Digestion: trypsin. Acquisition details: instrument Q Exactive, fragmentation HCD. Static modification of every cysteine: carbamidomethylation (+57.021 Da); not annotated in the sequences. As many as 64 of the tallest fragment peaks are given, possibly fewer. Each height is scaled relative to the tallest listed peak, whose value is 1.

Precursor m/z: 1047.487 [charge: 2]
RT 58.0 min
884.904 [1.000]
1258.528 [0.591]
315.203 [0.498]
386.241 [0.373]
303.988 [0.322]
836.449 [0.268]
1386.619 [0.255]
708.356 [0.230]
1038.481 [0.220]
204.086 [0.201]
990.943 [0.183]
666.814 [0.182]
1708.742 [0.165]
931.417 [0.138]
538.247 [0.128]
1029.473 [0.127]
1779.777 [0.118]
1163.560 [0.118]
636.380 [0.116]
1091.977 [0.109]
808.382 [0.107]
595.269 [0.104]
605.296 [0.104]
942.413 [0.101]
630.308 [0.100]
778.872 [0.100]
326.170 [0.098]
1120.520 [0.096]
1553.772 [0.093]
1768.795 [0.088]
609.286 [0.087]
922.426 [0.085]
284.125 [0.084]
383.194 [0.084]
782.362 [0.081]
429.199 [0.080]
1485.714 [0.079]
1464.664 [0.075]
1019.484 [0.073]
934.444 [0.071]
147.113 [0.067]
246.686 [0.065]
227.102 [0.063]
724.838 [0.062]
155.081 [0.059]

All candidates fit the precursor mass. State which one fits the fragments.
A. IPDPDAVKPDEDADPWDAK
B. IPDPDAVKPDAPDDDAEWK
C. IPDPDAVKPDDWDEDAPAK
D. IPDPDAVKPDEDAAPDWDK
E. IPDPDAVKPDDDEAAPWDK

Answer: C

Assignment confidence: 0.99
Peaks accounted for: y1 147.113, int. PDA 284.125, y3 315.203, b3 326.170, int. PDAV 383.194, y4 386.241, b5 538.247, int. PDPDAV 595.269, b6 609.286, y6 630.308, b12-NH3++ 666.814, b7 708.356, y14++ 778.872, b8 836.449, y16++ 884.904, y8 931.417, y17++ 942.413, y18++ 990.943, parent-H2O++ 1038.481, b11 1163.560, y11 1258.528, y12 1386.619, b13 1464.664, b15 1708.742, y16 1768.795, b16 1779.777